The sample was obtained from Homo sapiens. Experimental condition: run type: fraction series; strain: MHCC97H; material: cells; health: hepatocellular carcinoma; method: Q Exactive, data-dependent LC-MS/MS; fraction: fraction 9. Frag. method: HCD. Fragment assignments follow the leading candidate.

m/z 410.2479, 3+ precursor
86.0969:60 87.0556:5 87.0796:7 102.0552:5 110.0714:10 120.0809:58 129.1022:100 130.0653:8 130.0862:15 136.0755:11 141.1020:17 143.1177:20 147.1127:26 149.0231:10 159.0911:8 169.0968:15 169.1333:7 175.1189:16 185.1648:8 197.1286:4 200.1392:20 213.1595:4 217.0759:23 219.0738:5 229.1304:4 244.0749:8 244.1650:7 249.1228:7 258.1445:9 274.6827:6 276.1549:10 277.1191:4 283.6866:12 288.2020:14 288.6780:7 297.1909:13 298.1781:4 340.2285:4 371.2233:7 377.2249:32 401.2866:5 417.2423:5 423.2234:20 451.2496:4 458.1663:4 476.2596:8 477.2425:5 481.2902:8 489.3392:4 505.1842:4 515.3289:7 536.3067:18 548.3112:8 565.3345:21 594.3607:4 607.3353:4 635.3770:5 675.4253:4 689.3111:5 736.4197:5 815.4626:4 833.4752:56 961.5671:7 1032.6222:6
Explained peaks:
ion	m/z
y1 +K	147.1127
y2 +E	276.1549
y3 +F	423.2234
y4 +L	536.3067
y5 +V	635.3770
y6 +T	736.4197
y7 +P	833.4752
y7++	417.2423
y8 +K	961.5671
y8++	481.2902
y10++ +PA	565.3345
y10+++	377.2249
b2 +VP	197.1286
b6	594.3607
y1-H2O	129.1022
y1-NH3	130.0862
y2-H2O	258.1445
y7-H2O	815.4626
b6-H2O++	288.6780
b7-H2O	675.4253
a2	169.1333
internal PA-CO	141.1020
internal PA	169.0968
internal VL-CO	185.1648
internal AK	200.1392
internal VL	213.1595
internal FE-CO	249.1228
internal FE	277.1191
internal PAK	297.1909
internal PTV	298.1781
immonium L/I	86.0969
immonium E	102.0552
immonium F	120.0809
Candidates, best first:
* VPAKPTVLFEK 99%
PTMs: none
Precursor error: -0.7 ppm
Explained intensity: 70%
Residues whose order the peaks leave open: none